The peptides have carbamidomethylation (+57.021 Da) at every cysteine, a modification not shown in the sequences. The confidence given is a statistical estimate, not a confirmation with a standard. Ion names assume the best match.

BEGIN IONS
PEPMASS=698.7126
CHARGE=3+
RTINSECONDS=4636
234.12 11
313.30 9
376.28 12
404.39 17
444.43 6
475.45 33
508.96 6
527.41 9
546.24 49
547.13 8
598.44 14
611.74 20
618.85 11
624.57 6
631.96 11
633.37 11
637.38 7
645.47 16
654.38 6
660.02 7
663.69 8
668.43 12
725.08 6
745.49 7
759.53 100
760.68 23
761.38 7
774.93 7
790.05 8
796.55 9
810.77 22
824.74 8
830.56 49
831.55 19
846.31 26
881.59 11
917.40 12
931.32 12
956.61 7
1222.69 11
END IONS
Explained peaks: y2 at 234.12; y4 at 404.39; y5 at 475.45; y6 at 546.24; y7 at 645.47; y9 at 759.53; y10 at 830.56; y18++ at 824.74; y20++ at 917.40; b3 at 376.28; b13++ at 668.43; b16++ at 774.93; b17++ at 810.77; b18++ at 846.31; b19++ at 881.59; b20++ at 931.32; y6 13C at 547.13; y9 13C at 760.68; y10 13C at 831.55
Candidates:
- IFDAGSFGKDLLAGGVAAAVSK, probability 0.99
Calculated mass: 2093.1157 Da; Intensity explained: 71%; Backbone bonds with an ion: 11 of 21; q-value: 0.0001

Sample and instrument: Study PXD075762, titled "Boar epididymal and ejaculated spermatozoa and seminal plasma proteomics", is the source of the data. The sample analysed here came from Sus scrofa domesticus. Experimental condition: strain: Pietrain; material: epididymal spermatozoa; health: mature fertile; fraction: gel band 14; extract: SDS extraction, SDS-PAGE in-gel tryptic digest. The digestion used trypsin. Fragmentation was carried out by CID, with LTQ Orbitrap Velos as the instrument. Fragment m/z values are accurate only to about 0.5.